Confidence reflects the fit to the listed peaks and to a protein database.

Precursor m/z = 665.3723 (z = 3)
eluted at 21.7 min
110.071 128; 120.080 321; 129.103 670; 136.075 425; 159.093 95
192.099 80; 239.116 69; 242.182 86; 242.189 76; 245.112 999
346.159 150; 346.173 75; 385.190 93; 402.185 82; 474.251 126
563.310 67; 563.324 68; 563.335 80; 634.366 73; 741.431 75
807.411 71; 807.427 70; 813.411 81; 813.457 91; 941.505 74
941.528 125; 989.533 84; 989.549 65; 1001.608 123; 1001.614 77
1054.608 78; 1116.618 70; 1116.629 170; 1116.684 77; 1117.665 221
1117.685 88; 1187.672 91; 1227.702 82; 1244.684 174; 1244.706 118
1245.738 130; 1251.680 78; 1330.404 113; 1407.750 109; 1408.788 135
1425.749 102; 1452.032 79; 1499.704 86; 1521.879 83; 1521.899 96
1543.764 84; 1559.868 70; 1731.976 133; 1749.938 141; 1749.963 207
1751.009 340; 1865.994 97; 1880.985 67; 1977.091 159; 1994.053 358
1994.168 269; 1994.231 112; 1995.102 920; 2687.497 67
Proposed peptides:
1. KLLRTLFEDAGYLKTPE, high, 99%
Modified residues: none | Formula: C92H148N22O27 | Theoretical neutral mass: 1993.0884 Da | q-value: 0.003 | Protein match: N-acetylglucosamine-1-phosphotransferase subunit gamma (GNPTG, Q9UJJ9) | Precursor neutral mass: 1993.095 Da | Order not fixed by the main ion series: L3-E8, P16-E17
Fragment assignments: 120.080 is immonium F; 136.075 is immonium Y; 242.189 is b2; 245.112 is y2; 346.159 is y3; 474.251 is y4; 807.427 is y7; 1001.614 is b8; 1116.629 is b9; 1187.672 is b10; 1227.702 is b11-NH3; 1244.706 is b11; 1407.750 is b12; 1731.976 is b15-H2O; 1749.963 is b15; 1865.994 is y16

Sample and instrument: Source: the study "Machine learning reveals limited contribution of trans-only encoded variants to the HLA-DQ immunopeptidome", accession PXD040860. Origin (species): Homo sapiens. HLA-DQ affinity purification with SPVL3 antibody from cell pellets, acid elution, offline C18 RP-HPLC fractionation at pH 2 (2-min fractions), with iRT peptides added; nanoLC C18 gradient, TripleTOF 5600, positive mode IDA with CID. Experimental condition: run type: fraction series; strain: IHW09004; material: HLA-homozygous B lymphoblastoid cells; medium: RPMI with 15% fetal bovine serum and sodium pyruvate; extract: HLA-DQ-bound peptides (SPVL3 antibody affinity eluate); fraction: RP-HPLC fraction 24. No protease digestion was performed before the peptides were measured. Note that the instrument was TripleTOF 5600.